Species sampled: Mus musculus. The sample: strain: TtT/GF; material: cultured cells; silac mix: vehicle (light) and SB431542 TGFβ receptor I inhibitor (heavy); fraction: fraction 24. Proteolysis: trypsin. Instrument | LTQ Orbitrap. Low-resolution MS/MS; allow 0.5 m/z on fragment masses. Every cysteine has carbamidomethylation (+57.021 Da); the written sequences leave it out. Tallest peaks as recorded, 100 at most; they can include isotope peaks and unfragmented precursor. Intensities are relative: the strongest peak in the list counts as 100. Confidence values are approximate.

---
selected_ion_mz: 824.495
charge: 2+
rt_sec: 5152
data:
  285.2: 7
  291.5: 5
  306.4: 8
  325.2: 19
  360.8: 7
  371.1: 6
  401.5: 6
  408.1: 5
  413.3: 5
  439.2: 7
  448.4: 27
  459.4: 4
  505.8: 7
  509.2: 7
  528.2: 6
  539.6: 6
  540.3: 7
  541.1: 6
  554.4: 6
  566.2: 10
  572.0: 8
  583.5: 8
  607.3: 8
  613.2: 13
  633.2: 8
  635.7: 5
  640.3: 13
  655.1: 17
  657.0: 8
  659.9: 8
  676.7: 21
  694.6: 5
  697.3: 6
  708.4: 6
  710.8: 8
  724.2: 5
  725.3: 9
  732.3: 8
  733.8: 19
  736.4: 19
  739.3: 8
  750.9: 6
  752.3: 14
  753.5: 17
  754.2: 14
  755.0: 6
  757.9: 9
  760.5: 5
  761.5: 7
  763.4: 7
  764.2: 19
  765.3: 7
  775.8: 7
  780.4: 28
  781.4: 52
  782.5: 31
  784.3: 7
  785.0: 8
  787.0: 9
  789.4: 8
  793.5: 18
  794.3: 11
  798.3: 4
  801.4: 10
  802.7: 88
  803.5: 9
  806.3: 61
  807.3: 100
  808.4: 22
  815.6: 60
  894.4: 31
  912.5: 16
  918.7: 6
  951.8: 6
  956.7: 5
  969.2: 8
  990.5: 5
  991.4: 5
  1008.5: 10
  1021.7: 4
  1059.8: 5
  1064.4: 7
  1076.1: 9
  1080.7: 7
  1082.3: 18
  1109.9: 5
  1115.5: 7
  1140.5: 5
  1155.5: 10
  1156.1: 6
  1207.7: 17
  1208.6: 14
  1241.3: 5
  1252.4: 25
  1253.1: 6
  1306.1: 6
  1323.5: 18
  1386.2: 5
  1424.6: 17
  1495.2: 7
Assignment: GLVAVVTGGASGLGLATAK[Label:13C(6)], probability 99%
Formula: C66[13C]6H128N20O23 | Monoisotopic mass: 1646.9662 Da | Explained intensity: 37% | Bond coverage: 9 of 18 | Protein's organism: Mus musculus | Order not shown by the fragments: G1-T7, A10-S11, G12-L13, A18-K19
Fragment matches: 325.2 (y3), 509.2 (y5), 566.2 (y6), 640.3 (b7), 697.3 (b8), 736.4 (y8), 754.2 (b9), 787.0 (y18-H2O++), 806.3 (y9-NH3), 807.3 (b10-H2O), 808.4 (b10-H2O 13C), 815.6 (precursor-H2O++), 894.4 (y10), 912.5 (b11), 990.5 (y12-H2O), 991.4 (y12-NH3), 1008.5 (y12), 1064.4 (b13-H2O), 1082.3 (b13), 1252.4 (b15), 1323.5 (b16), 1424.6 (b17)